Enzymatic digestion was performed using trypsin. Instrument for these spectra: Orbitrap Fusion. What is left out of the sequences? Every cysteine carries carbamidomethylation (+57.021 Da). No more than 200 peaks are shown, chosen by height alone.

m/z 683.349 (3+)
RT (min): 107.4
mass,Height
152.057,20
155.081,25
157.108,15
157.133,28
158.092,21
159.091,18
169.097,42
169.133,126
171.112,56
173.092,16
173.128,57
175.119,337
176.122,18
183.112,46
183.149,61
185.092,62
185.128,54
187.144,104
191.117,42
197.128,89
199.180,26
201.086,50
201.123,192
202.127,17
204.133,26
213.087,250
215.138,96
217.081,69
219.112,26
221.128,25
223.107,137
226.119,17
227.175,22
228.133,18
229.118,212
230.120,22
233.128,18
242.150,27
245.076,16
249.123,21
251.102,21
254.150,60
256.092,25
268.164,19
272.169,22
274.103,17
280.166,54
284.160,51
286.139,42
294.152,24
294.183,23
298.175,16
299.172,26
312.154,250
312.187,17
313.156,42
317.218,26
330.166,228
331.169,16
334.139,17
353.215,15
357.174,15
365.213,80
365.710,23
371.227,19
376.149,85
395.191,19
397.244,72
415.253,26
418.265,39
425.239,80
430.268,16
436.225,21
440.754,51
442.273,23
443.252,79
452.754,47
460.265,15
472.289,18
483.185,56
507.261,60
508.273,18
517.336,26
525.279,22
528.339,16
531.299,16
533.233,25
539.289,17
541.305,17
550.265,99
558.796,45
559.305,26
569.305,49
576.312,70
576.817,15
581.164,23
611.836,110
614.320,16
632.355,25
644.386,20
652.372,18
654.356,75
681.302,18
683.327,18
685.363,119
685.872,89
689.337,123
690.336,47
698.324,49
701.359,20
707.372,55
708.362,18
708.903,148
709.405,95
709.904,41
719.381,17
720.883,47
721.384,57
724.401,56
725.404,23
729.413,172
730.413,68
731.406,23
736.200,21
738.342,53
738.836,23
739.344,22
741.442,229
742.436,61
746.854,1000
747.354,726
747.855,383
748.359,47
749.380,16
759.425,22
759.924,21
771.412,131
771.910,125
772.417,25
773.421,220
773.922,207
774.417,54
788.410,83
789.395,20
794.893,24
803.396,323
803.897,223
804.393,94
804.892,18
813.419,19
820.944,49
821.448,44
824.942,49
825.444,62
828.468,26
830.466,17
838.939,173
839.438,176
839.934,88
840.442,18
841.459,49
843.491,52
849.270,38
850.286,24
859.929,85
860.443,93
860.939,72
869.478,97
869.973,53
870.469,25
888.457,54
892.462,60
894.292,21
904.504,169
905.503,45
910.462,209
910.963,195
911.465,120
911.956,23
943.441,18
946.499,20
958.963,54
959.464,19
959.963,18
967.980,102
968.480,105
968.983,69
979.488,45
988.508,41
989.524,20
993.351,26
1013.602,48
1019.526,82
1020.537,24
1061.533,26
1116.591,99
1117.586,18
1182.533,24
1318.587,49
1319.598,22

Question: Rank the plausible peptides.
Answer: IDTLLPGRVELCMPYDR
Probability: 99%

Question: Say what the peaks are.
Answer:
175.119  y1
550.265  y4
681.302  y5
1182.533  y9
698.324  y11²⁺
746.854  y12²⁺
803.396  y13²⁺
859.929  y14²⁺
910.462  y15²⁺
967.980  y16²⁺
229.118  b2
330.166  b3
443.252  b4
157.108  y1-H2O
158.092  y1-NH3
533.233  y4-NH3
738.342  y12-NH3²⁺
958.963  y16-H2O²⁺
312.154  b3-H2O
425.239  b4-H2O
201.123  a2
415.253  a4
268.164  int LPG
376.149  int PYD
539.289  int PGRVE
652.372  int PGRVEL
176.122  y1 iso1
202.127  a2 iso1
230.120  b2 iso1
313.156  b3-H2O iso1
331.169  b3 iso1
747.354  y12²⁺ iso1
747.855  y12²⁺ iso2
748.359  y12²⁺ iso3
803.897  y13²⁺ iso1
804.393  y13²⁺ iso2
804.892  y13²⁺ iso3
910.963  y15²⁺ iso1
911.465  y15²⁺ iso2
959.464  y16-H2O²⁺ iso1
959.963  y16-H2O²⁺ iso2
968.480  y16²⁺ iso1
968.983  y16²⁺ iso2

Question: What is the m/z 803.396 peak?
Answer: The peak at m/z 803.396 is the ion y13²⁺, which here means the last 13 residues (LPGRVELCMPYDR), charge 2+.

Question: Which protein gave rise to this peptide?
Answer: Medium/long-chain acyl-CoA thioesterase YigI (SPO3603, Q5LMG0, Ruegeria pomeroyi), residues 35 to 51.

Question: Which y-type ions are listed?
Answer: y1, y4, y5, y9, y11, y12, y13, y14, y15 and y16.